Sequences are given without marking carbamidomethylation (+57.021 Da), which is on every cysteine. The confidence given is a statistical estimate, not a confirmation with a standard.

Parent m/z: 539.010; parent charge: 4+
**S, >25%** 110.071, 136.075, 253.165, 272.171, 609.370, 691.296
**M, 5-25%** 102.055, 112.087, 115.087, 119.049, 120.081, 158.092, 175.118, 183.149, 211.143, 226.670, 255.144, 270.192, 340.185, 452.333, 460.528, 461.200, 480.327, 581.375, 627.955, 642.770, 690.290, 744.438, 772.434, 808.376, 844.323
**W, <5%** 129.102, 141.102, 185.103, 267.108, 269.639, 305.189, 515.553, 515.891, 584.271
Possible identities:
* IRPLEYPADRECDHEPR	99%
Modifications: only the fixed ones
Calculated mass: 2152.0120 Da
Intensity explained: 87%
Backbone bonds with an ion: 8 of 16
Source protein: Prion-like-, putative (Bma-ketn-1, A0A4E9FQM8)
Protein's organism: Brugia malayi
Neutral mass: 2152.011 Da
Order not shown by the fragments: I1-R2, P3-L4, A8-D13, H14-E15
Assigned peaks: 175.118: y1 +R | 272.171: y2 +P | 269.639: y4^2 +HE | 642.770: y10^2 | 691.296: y11^2 +P | 461.200: y11^3 | 515.553: y12^3 +Y | 270.192: b2 +IR | 480.327: b4 +PL | 609.370: b5 +E | 305.189: b5^2 | 772.434: b6 +Y | 808.376: b13^2 | 627.955: b15^3 +HE | 158.092: y1-NH3 | 255.144: y2-NH3 | 253.165: b2-NH3 | 452.333: a4 | 581.375: a5 | 744.438: a6 | 183.149: internal-PL-CO | 211.143: internal-PL | 267.108: internal-HE | 340.185: internal-PLE | 102.055: imm E | 110.071: imm H | 112.087: imm R-NH3 | 136.075: imm Y | 515.891: y12^3 M+1

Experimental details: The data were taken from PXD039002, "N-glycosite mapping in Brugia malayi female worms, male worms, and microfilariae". Sample organism: Brugia malayi. Digest: trypsin. Analysis was carried out on Q Exactive.